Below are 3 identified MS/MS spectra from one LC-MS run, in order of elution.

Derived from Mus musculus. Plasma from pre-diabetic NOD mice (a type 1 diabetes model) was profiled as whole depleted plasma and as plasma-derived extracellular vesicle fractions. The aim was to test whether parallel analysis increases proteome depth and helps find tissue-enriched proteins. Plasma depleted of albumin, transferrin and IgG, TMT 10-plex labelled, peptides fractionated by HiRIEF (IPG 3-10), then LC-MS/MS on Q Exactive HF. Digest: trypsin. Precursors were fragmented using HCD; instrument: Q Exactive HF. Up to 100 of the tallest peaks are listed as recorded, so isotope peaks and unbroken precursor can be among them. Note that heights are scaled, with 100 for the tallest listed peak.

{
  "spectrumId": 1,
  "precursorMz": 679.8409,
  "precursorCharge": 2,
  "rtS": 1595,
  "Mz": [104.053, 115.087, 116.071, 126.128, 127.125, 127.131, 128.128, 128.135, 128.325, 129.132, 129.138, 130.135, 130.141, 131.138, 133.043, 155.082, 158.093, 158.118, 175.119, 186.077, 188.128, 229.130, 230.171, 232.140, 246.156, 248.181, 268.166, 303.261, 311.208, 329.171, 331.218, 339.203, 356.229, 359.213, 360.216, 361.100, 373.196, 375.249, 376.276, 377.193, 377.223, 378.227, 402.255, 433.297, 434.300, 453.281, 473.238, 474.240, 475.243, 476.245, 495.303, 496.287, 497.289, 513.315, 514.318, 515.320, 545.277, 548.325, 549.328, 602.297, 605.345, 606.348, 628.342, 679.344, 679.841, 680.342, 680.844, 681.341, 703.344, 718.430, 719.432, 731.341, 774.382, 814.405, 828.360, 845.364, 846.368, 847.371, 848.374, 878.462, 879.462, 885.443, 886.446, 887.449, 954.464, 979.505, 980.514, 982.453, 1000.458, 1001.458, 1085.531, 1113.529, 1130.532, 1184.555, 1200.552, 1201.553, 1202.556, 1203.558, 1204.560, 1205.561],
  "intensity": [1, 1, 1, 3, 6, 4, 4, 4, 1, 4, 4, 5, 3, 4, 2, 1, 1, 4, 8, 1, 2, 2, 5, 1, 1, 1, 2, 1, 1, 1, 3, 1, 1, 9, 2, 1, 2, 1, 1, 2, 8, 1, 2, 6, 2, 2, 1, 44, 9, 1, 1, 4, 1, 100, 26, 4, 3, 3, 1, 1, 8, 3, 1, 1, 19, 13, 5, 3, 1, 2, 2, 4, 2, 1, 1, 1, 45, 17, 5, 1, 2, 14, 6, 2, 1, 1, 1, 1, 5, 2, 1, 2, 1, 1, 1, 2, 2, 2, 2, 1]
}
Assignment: (tmt)-EN(deam)AGEDPGLAR
How sure: almost certain
Could also be: none in contention
Mods: a TMT 6/10/11-plex tag on the N-terminus and deamidation on N2 | Share of listed intensity explained: 81% | Residues whose order the peaks leave open: P7-L9
Fragment assignments:
m/z 126.128: tag reporter
m/z 127.125: tag reporter
m/z 127.131: tag reporter
m/z 128.128: tag reporter
m/z 128.135: tag reporter
m/z 129.132: tag reporter
m/z 129.138: tag reporter
m/z 130.135: tag reporter
m/z 130.141: tag reporter
m/z 131.138: tag reporter
m/z 155.082: PG internal
m/z 158.093: y1-NH3
m/z 175.119: y1
m/z 229.130: y2-NH3
m/z 230.171: tag ion
m/z 246.156: y2
m/z 268.166: PGL internal
m/z 331.218: a1
m/z 339.203: PGLA internal
m/z 359.213: b1
m/z 360.216: b1 M+1
m/z 474.240: b2
m/z 475.243: b2 M+1
m/z 476.245: b2 M+2
m/z 496.287: y5-NH3
m/z 497.289: y5-NH3 M+1
m/z 513.315: y5
m/z 514.318: y5 M+1
m/z 515.320: y5 M+2
m/z 545.277: b3
m/z 602.297: b4
m/z 628.342: y6
m/z 679.841: precursor++
m/z 680.342: precursor++ M+1
m/z 680.844: precursor++ M+2
m/z 681.341: precursor++ M+3
m/z 703.344: a5
m/z 731.341: b5
m/z 814.405: y8
m/z 828.360: b6-H2O
m/z 846.368: b6
m/z 847.371: b6 M+1
m/z 848.374: b6 M+2
m/z 885.443: y9
m/z 886.446: y9 M+1
m/z 887.449: y9 M+2
m/z 982.453: y10-H2O
m/z 1085.531: a9
m/z 1113.529: b9
m/z 1184.555: b10

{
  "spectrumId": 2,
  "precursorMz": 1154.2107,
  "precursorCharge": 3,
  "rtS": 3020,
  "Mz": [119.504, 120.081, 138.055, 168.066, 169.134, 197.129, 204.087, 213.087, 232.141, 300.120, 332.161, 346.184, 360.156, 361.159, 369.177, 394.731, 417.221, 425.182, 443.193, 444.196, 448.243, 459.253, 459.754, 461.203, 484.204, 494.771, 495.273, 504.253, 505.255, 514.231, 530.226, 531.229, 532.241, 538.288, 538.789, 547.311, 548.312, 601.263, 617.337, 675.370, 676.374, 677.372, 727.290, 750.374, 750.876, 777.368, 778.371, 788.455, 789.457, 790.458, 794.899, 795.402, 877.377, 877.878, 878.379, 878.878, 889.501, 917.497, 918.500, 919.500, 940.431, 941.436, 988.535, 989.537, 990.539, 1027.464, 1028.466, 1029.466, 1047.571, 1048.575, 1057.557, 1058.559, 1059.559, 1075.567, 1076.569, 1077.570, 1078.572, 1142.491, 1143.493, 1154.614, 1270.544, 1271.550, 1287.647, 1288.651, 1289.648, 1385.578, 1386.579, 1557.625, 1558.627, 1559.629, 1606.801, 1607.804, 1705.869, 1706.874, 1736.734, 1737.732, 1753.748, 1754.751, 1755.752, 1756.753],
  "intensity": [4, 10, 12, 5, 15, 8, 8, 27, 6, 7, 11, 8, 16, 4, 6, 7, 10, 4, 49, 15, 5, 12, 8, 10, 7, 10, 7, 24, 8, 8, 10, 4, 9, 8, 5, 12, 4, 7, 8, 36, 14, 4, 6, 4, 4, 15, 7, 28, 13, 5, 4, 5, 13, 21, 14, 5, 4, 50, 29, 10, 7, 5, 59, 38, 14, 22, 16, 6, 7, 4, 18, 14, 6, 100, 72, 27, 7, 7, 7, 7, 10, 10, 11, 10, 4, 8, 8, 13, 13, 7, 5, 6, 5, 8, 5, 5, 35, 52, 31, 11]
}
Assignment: (tmt)-MSVQLEASPDFTAVPVGDDQDSYC(cam)LSANGR as its M+2 isotope
How sure: almost certain
Could also be: none in contention
Mods: a TMT 6/10/11-plex tag on the N-terminus and carbamidomethylation on C24 | Share of listed intensity explained: 84% | Residues whose order the peaks leave open: M1-S2, P9-D10, F11-A13, P15-V16, G17-D18, G29-R30
Fragment assignments:
m/z 120.081: imm(F)
m/z 169.134: VP-CO internal
m/z 197.129: VP internal
m/z 213.087: PD internal
m/z 232.141: y2
m/z 300.120: SPD internal
m/z 346.184: y3
m/z 360.156: PDF internal
m/z 361.159: PDF internal M+1
m/z 369.177: PVGD internal
m/z 417.221: y4
m/z 448.243: b2
m/z 461.203: PDFT internal
m/z 484.204: PVGDD internal
m/z 504.253: y5
m/z 505.255: y5 M+1
m/z 514.231: y9++
m/z 532.241: PDFTA internal
m/z 547.311: b3
m/z 548.312: b3 M+1
m/z 617.337: y6
m/z 675.370: b4
m/z 676.374: b4 M+1
m/z 677.372: b4 M+2
m/z 777.368: y7
m/z 778.371: y7 M+1
m/z 788.455: b5
m/z 789.457: b5 M+1
m/z 790.458: b5 M+2
m/z 877.377: y16++
m/z 877.878: y16++ M+1
m/z 878.379: y16++ M+2
m/z 878.878: y16++ M+3
m/z 889.501: a6
m/z 917.497: b6
m/z 918.500: b6 M+1
m/z 919.500: b6 M+2
m/z 940.431: y8
m/z 941.436: y8 M+1
m/z 988.535: b7
m/z 989.537: b7 M+1
m/z 990.539: b7 M+2
m/z 1027.464: y9
m/z 1028.466: y9 M+1
m/z 1029.466: y9 M+2
m/z 1047.571: a8
m/z 1048.575: a8 M+1
m/z 1057.557: b8-H2O
m/z 1058.559: b8-H2O M+1
m/z 1059.559: b8-H2O M+2
m/z 1075.567: b8
m/z 1076.569: b8 M+1
m/z 1077.570: b8 M+2
m/z 1078.572: b8 M+3
m/z 1142.491: y10
m/z 1143.493: y10 M+1
m/z 1270.544: y11
m/z 1271.550: y11 M+1
m/z 1287.647: b10
m/z 1288.651: b10 M+1
m/z 1289.648: b10 M+2
m/z 1385.578: y12
m/z 1386.579: y12 M+1
m/z 1557.625: y14
m/z 1558.627: y14 M+1
m/z 1559.629: y14 M+2
m/z 1606.801: b13
m/z 1607.804: b13 M+1
m/z 1705.869: b14
m/z 1706.874: b14 M+1
m/z 1736.734: y16-NH3
m/z 1737.732: y16-NH3 M+1
m/z 1753.748: y16
m/z 1754.751: y16 M+1
m/z 1755.752: y16 M+2
m/z 1756.753: y16 M+3

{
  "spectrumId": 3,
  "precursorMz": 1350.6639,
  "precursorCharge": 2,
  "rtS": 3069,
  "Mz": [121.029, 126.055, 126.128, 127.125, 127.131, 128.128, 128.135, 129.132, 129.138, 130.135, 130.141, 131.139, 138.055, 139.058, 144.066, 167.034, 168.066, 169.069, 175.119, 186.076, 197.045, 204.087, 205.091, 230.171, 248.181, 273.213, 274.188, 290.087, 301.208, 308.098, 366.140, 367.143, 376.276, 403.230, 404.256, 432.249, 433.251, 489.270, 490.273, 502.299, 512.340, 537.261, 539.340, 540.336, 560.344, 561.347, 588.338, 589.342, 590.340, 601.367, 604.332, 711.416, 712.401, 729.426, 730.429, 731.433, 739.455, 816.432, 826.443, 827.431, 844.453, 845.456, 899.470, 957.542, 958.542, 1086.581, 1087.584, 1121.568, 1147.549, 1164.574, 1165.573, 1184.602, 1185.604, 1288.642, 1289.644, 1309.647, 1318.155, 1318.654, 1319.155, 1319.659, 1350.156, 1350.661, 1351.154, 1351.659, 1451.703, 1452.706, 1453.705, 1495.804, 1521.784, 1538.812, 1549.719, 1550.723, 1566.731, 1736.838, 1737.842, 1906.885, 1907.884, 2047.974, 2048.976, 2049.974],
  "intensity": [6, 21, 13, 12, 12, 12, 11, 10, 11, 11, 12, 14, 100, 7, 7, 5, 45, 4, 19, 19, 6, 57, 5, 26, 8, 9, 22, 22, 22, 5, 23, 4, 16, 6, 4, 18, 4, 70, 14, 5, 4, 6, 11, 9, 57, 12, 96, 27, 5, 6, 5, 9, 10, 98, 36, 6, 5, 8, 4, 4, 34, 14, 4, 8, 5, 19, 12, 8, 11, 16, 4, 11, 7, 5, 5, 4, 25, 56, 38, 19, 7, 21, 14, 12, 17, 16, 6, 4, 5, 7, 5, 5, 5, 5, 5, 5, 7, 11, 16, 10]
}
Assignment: (tmt)-AMGVPMM(ox)GLDYSDEIN(deam)QVVEVR as its M+1 isotope
How sure: highly likely
Could also be: none in contention
Mods: a TMT 6/10/11-plex tag on the N-terminus, oxidation on M7 and deamidation on N16 | Share of listed intensity explained: 72% | Residues whose order the peaks leave open: P5-M6, G8-L9, S12-D13
Fragment assignments:
m/z 126.128: tag reporter
m/z 127.125: tag reporter
m/z 127.131: tag reporter
m/z 128.128: tag reporter
m/z 128.135: tag reporter
m/z 129.132: tag reporter
m/z 129.138: tag reporter
m/z 130.135: tag reporter
m/z 130.141: tag reporter
m/z 131.139: tag reporter
m/z 175.119: y1
m/z 230.171: tag ion
m/z 273.213: a1
m/z 274.188: y2
m/z 301.208: b1
m/z 403.230: y3
m/z 404.256: a2
m/z 432.249: b2
m/z 433.251: b2 M+1
m/z 489.270: b3
m/z 490.273: b3 M+1
m/z 502.299: y4
m/z 560.344: a4
m/z 561.347: a4 M+1
m/z 588.338: b4
m/z 589.342: b4 M+1
m/z 590.340: b4 M+2
m/z 601.367: y5
m/z 711.416: y6-H2O
m/z 712.401: y6-NH3
m/z 729.426: y6
m/z 730.429: y6 M+1
m/z 731.433: y6 M+2
m/z 816.432: b6
m/z 826.443: y7-H2O
m/z 827.431: y7-NH3
m/z 844.453: y7
m/z 845.456: y7 M+1
m/z 899.470: b7-CH4SO
m/z 957.542: y8
m/z 958.542: y8 M+1
m/z 1086.581: y9
m/z 1087.584: y9 M+1
m/z 1184.602: b10-CH4SO
m/z 1185.604: b10-CH4SO M+1
m/z 1288.642: y11
m/z 1289.644: y11 M+1
m/z 1318.155: precursor-CH4SO++
m/z 1318.654: precursor-CH4SO++ M+1
m/z 1319.155: precursor-CH4SO++ M+2
m/z 1319.659: precursor-CH4SO++ M+3
m/z 1350.156: precursor++
m/z 1350.661: precursor++ M+1
m/z 1351.154: precursor++ M+2
m/z 1351.659: precursor++ M+3
m/z 1451.703: y12
m/z 1452.706: y12 M+1
m/z 1453.705: y12 M+2
m/z 1549.719: b13-CH4SO
m/z 1550.723: b13-CH4SO M+1
m/z 1566.731: y13
m/z 1736.838: y15
m/z 1737.842: y15 M+1
m/z 1906.885: b16-CH4SO
m/z 1907.884: b16-CH4SO M+1
m/z 2047.974: y18-CH4SO
m/z 2048.976: y18-CH4SO M+1
m/z 2049.974: y18-CH4SO M+2